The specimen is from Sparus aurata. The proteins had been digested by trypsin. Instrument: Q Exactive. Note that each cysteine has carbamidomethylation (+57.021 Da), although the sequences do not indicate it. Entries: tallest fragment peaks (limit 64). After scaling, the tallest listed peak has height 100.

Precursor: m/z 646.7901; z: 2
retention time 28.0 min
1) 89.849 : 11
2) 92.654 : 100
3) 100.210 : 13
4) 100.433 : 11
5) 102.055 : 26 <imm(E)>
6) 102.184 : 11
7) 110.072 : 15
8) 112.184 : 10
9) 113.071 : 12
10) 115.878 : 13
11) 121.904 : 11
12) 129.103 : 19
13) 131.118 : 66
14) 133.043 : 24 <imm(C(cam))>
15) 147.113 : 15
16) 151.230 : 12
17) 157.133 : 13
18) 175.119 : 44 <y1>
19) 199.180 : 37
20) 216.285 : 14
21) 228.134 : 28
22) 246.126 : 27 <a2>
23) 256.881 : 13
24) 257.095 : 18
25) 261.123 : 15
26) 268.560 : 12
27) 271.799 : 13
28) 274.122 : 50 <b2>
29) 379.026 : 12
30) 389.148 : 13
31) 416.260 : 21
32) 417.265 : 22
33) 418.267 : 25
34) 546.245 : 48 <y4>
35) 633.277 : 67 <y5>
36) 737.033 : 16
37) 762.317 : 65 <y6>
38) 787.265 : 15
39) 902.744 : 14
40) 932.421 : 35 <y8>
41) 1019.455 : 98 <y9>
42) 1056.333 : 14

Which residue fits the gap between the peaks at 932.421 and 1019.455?
The residue matching the gap of 87.034 is serine (S), residue mass 87.032.

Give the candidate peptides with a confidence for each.
LCSGLESPNCR
Match confidence: 0.99
Other possibilities: n/a

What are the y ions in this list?
y1, y4, y5, y6, y8 and y9.

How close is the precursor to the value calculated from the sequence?
We calculate m/z 646.7897, so the error is +0.6 ppm.

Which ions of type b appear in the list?
b2.

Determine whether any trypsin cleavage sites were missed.
It has none.